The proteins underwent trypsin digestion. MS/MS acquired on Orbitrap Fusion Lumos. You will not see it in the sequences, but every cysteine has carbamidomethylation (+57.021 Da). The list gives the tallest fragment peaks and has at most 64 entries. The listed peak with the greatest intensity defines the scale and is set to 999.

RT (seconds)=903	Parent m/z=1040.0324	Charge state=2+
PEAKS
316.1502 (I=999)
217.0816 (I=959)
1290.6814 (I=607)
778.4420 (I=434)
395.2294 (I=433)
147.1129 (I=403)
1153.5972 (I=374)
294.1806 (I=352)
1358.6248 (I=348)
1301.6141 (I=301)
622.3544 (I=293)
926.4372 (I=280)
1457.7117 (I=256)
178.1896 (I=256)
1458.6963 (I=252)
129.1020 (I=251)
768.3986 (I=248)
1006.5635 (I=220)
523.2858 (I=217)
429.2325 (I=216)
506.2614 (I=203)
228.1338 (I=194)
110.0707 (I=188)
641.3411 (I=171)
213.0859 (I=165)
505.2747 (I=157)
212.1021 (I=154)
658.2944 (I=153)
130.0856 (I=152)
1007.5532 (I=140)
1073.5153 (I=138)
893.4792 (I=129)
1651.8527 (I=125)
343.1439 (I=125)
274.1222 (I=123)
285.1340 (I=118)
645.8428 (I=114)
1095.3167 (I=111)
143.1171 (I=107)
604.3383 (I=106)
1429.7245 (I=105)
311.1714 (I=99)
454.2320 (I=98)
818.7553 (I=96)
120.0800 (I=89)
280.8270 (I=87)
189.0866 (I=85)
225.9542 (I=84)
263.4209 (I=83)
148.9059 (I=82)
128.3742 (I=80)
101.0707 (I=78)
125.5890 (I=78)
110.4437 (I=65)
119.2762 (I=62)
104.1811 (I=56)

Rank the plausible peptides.
SEVICSIHFLDGVVQTFK
Confidence in the match: 99%

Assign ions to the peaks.
147.1129: y1
294.1806: y2
395.2294: y3
523.2858: y4
622.3544: y5
778.4420: y7
893.4792: y8
1006.5635: y9
1290.6814: y11
645.8428: y11²⁺
217.0816: b2
316.1502: b3
429.2325: b4
926.4372: b8
1073.5153: b9
1301.6141: b11
1358.6248: b12
1457.7117: b13
129.1020: y1-H2O
130.0856: y1-NH3
505.2747: y4-H2O
506.2614: y4-NH3
604.3383: y5-H2O
658.2944: b6-H2O
189.0866: a2
228.1338: internal VQ
274.1222: internal IC
285.1340: internal HF
101.0707: Imm-Q
110.0707: Imm-H
120.0800: Imm-F

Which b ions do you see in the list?
b2, b3, b4, b8, b9, b11, b12 and b13.

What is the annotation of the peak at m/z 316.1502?
m/z 316.1502 is assigned as b3, that is, the first 3 residues (SEV), charge 1+.

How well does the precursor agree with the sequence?
The theoretical value, m/z 1040.0326, yields a relative error of -0.2 ppm.